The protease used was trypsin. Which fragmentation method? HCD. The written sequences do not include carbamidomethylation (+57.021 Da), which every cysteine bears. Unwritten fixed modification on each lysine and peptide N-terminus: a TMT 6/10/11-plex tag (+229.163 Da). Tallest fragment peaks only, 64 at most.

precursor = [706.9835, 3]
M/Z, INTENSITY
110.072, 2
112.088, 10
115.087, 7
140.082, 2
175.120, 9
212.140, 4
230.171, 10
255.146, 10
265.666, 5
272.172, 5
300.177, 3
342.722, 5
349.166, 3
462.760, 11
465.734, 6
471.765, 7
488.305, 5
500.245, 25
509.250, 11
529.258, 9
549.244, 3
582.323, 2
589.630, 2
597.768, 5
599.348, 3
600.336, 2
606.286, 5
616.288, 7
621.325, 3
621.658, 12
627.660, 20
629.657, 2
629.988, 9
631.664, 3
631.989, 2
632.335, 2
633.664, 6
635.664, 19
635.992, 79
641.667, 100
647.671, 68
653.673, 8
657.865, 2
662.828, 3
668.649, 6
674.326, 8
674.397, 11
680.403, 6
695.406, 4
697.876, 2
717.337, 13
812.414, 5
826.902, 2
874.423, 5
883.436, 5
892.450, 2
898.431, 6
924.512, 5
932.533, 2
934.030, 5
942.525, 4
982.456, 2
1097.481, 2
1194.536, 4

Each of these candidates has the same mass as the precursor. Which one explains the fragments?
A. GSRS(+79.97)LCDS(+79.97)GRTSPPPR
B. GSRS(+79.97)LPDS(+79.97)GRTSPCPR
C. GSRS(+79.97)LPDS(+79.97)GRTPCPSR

Final answer: B, GSRS(+79.97)LPDS(+79.97)GRTSPCPR. b and y ions matched in the spectrum: 4 for A, 8 for B and 6 for C.

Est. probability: 0.90
Runners-up: GS(+79.97)RSLPDS(+79.97)GRTSPCPR, 0.05
Peak assignments (first sequence): 175.120 = y1, 272.172 = y2, 529.258 = y4, 616.288 = y5, 717.337 = y6, 465.734 = y8++, 265.666 = b3++, 349.166 = b4++, 255.146 = y2-NH3, 500.245 = y9-H3PO4++, 606.286 = y11-H3PO4++, 662.828 = y12-H3PO4++, 599.348 = b4-H3PO4, 300.177 = b4-H3PO4++, 924.512 = b7-H3PO4, 462.760 = b7-H3PO4++, 674.326 = p-H3PO4+++, 112.088 = Imm-R-NH3, 230.171 = whole tag